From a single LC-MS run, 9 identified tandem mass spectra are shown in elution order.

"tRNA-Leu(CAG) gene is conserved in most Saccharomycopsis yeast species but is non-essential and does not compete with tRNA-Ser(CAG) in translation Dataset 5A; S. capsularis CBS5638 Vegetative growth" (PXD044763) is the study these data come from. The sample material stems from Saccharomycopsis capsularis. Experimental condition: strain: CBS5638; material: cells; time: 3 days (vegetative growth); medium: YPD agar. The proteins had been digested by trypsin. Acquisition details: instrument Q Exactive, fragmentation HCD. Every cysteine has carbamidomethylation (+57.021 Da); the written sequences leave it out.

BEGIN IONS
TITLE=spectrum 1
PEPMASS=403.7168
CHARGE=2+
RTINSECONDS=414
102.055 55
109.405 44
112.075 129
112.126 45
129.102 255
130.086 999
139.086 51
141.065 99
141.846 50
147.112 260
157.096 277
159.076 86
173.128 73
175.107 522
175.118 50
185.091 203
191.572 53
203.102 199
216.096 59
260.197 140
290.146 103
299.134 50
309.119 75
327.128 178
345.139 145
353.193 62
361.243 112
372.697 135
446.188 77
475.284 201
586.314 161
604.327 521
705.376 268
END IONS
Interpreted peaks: 147.112 is y_1, 260.197 is y_2, 361.243 is y_3, 475.284 is y_4, 604.327 is y_5, 705.376 is y_6, 353.193 is y_6++, 203.102 is b_2, 446.188 is b_4, 129.102 is y_1-H2O, 130.086 is y_1-NH3, 586.314 is y_5-H2O, 185.091 is b_2-H2O, 175.107 is a_2, 216.096 is int(NT), 327.128 is int(TEN-H2O), 345.139 is int(TEN), 102.055 is imm(E)
Rank 1: TTENTLK
Probability correct: 99%
Calculated monoisotopic mass: 805.4181 Da; Precursor mass error: +1.1 ppm; Backbone bonds with an ion: 6 of 6; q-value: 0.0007

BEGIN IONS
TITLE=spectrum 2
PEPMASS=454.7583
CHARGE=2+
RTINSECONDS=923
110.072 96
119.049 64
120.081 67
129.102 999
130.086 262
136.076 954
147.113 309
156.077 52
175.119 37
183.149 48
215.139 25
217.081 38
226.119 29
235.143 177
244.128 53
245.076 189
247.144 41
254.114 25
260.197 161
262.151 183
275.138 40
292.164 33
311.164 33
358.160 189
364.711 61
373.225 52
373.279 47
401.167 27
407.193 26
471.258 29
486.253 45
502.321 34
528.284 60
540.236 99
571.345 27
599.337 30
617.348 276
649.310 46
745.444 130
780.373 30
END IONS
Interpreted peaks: 147.113 is y_1, 260.197 is y_2, 373.279 is y_3, 502.321 is y_4, 617.348 is y_5, 745.444 is y_6, 373.225 is y_6++, 292.164 is b_2, 407.193 is b_3, 649.310 is b_5, 129.102 is y_1-H2O, 130.086 is y_1-NH3, 599.337 is y_5-H2O, 364.711 is y_6-NH3++, 275.138 is b_2-NH3, 217.081 is int(DE-CO), 244.128 is int(KD), 245.076 is int(DE), 358.160 is int(DEI), 486.253 is int(KDEI), 136.076 is imm(Y)
Rank 1: YKDEIIK
Probability correct: 99%
Calculated monoisotopic mass: 907.5015 Da; Precursor mass error: +0.6 ppm; Backbone bonds with an ion: 6 of 6; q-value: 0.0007

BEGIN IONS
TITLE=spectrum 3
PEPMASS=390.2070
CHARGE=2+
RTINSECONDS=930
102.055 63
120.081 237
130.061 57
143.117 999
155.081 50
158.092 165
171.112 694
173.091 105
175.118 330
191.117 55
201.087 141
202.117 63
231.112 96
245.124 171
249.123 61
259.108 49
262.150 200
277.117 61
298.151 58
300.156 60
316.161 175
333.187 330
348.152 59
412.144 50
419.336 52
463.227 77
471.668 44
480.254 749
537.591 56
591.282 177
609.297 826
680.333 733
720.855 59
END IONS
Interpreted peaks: 175.118 is y_1, 262.150 is y_2, 333.187 is y_3, 480.254 is y_4, 609.297 is y_5, 680.333 is y_6, 171.112 is b_2, 300.156 is b_3, 158.092 is y_1-NH3, 245.124 is y_2-NH3, 316.161 is y_3-NH3, 463.227 is y_4-NH3, 591.282 is y_5-H2O, 143.117 is a_2, 173.091 is int(AE-CO), 201.087 is int(AE), 249.123 is int(EF-CO), 259.108 is int(EF-H2O), 277.117 is int(EF), 348.152 is int(AEF), 102.055 is imm(E), 120.081 is imm(F)
Rank 1: VAEFASR
Probability correct: 99%
Calculated monoisotopic mass: 778.3974 Da; Precursor mass error: +2.7 ppm; Backbone bonds with an ion: 6 of 6; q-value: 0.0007

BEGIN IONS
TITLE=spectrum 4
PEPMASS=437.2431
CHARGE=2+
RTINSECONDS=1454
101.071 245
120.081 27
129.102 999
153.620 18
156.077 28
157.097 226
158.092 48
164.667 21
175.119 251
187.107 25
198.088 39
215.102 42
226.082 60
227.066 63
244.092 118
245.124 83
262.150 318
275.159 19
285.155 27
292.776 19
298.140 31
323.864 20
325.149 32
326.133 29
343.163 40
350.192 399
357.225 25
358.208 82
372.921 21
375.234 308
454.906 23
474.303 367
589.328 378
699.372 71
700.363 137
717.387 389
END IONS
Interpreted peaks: 175.119 is y_1, 262.150 is y_2, 375.234 is y_3, 474.303 is y_4, 589.328 is y_5, 717.387 is y_6, 157.097 is b_2, 285.155 is b_3, 699.372 is b_7, 158.092 is y_1-NH3, 245.124 is y_2-NH3, 357.225 is y_3-H2O, 358.208 is y_3-NH3, 700.363 is y_6-NH3, 350.192 is y_6-H2O++, 129.102 is a_2, 187.107 is int(DV-CO), 215.102 is int(DV), 244.092 is int(QD), 343.163 is int(VQD), 101.071 is imm(Q)
Rank 1: GVQDVLSR
Probability correct: 99%
Calculated monoisotopic mass: 872.4716 Da; Precursor mass error: +0.1 ppm; Backbone bonds with an ion: 6 of 7; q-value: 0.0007

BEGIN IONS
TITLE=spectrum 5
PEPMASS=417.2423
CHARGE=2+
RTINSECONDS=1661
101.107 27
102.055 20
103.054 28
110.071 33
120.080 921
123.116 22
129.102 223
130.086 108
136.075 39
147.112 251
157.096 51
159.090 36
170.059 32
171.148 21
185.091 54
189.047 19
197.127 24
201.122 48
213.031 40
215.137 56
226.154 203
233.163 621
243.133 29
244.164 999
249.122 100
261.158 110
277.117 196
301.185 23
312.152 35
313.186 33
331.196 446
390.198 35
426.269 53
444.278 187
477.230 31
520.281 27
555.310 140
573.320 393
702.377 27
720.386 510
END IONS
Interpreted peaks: 147.112 is y_1, 244.164 is y_2, 331.196 is y_3, 444.278 is y_4, 573.320 is y_5, 720.386 is y_6, 261.158 is b_2, 390.198 is b_3, 129.102 is y_1-H2O, 130.086 is y_1-NH3, 226.154 is y_2-H2O, 313.186 is y_3-H2O, 426.269 is y_4-H2O, 555.310 is y_5-H2O, 702.377 is y_6-H2O, 233.163 is a_2, 157.096 is int(SP-CO), 185.091 is int(SP), 201.122 is int(IS), 215.137 is int(EI-CO), 243.133 is int(EI), 249.122 is int(FE-CO), 277.117 is int(FE), 477.230 is int(FEIS), 101.107 is imm(K), 102.055 is imm(E), 120.080 is imm(F)
Rank 1: IFEISPK
Probability correct: 99%
Calculated monoisotopic mass: 832.4695 Da; Precursor mass error: +0.7 ppm; Backbone bonds with an ion: 6 of 6; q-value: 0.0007

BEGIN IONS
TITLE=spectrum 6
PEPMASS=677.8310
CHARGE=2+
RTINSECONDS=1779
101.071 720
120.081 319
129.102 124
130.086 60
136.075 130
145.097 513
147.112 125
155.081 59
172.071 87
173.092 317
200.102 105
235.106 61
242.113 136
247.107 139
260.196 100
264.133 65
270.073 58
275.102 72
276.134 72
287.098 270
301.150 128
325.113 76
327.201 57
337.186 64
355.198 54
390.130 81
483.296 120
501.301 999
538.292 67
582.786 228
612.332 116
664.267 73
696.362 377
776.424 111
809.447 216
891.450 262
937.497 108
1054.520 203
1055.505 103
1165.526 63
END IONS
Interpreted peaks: 538.292 is y_4, 696.362 is y_6, 809.447 is y_7, 937.497 is y_8, 172.071 is b_2, 287.098 is b_3, 270.073 is b_3-NH3, 101.071 is imm(Q), 136.075 is imm(Y)
Rank 1: GNDMQIGTYVTR
Probability correct: 90%
Calculated monoisotopic mass: 1353.6347 Da; Precursor mass error: +9.4 ppm; Backbone bonds with an ion: 6 of 11; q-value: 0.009

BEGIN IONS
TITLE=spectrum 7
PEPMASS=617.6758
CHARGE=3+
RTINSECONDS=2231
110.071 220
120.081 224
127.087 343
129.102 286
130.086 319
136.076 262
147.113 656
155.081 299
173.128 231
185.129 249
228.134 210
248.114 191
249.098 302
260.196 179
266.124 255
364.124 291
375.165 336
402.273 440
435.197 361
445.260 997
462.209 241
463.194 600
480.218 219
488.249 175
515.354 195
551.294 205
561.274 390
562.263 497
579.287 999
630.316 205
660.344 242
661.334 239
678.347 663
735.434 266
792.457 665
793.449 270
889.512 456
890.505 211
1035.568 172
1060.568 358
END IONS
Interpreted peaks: 147.113 is y_1, 260.196 is y_2, 402.273 is y_4, 515.354 is y_5, 735.434 is y_7, 792.457 is y_8, 889.512 is y_9, 445.260 is y_9++, 1060.568 is y_12, 793.449 is y_17++, 266.124 is b_2, 480.218 is b_4, 579.287 is b_5, 129.102 is y_1-H2O, 130.086 is y_1-NH3, 248.114 is b_2-H2O, 249.098 is b_2-NH3, 364.124 is b_3-NH3, 462.209 is b_4-H2O, 463.194 is b_4-NH3, 561.274 is b_5-H2O, 562.263 is b_5-NH3, 660.344 is b_6-H2O, 661.334 is b_6-NH3, 551.294 is a_5, 127.087 is int(GP-CO), 155.081 is int(GP), 185.129 is int(IA), 228.134 is int(IGG), 375.165 is int(PGGY), 488.249 is int(PGGYI), 110.071 is imm(H), 136.076 is imm(Y)
Rank 1: QHDVVVIGGGPGGYIAAIK
Probability correct: 99%
Calculated monoisotopic mass: 1850.0050 Da; Precursor mass error: +0.3 ppm; Backbone bonds with an ion: 11 of 18; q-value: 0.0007

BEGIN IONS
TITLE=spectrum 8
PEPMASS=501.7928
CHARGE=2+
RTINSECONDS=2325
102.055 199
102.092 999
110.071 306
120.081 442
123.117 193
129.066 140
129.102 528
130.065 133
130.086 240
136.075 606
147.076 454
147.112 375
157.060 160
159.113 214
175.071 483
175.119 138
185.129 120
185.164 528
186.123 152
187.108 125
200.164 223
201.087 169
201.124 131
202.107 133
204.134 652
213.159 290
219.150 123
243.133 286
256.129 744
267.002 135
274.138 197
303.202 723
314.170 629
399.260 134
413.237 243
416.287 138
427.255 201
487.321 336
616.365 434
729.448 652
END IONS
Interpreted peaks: 147.112 is y_1, 204.134 is y_2, 303.202 is y_3, 416.287 is y_4, 487.321 is y_5, 616.365 is y_6, 729.448 is y_7, 175.071 is b_2, 274.138 is b_3, 129.102 is y_1-H2O, 130.086 is y_1-NH3, 186.123 is y_2-H2O, 187.108 is y_2-NH3, 399.260 is y_4-NH3, 157.060 is b_2-H2O, 256.129 is b_3-H2O, 147.076 is a_2, 185.129 is int(AI), 185.164 is int(VL-CO), 201.087 is int(EA), 213.159 is int(VL), 243.133 is int(LE), 314.170 is int(LEA), 413.237 is int(VLEA), 427.255 is int(LEAI), 102.055 is imm(E)
Rank 1: SSVLEAIVGK
Probability correct: 99%
Calculated monoisotopic mass: 1001.5757 Da; Precursor mass error: -4.6 ppm; Backbone bonds with an ion: 8 of 9; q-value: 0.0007

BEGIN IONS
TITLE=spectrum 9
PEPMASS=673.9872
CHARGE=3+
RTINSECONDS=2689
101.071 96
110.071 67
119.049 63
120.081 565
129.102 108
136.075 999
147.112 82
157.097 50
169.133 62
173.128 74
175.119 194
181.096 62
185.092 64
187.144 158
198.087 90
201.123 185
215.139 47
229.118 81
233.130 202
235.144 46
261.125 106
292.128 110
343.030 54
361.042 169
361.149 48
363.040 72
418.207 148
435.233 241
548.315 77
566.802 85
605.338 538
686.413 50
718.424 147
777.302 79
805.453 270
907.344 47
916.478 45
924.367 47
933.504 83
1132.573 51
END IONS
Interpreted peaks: 175.119 is y_1, 435.233 is y_3, 548.315 is y_4, 605.338 is y_5, 718.424 is y_6, 805.453 is y_7, 933.504 is y_8, 261.125 is b_2, 777.302 is b_7, 924.367 is b_8, 418.207 is y_3-NH3, 916.478 is y_8-NH3, 907.344 is b_8-NH3, 233.130 is a_2, 173.128 is int(SL-CO), 201.123 is int(SL), 292.128 is int(YQ), 101.071 is imm(Q), 120.081 is imm(F), 136.075 is imm(Y)
Rank 1: M(ox)IGNSEEFYQSLGLPYR
Probability correct: 99%
Calculated monoisotopic mass: 2018.9408 Da; Precursor mass error: -0.5 ppm; Backbone bonds with an ion: 10 of 16; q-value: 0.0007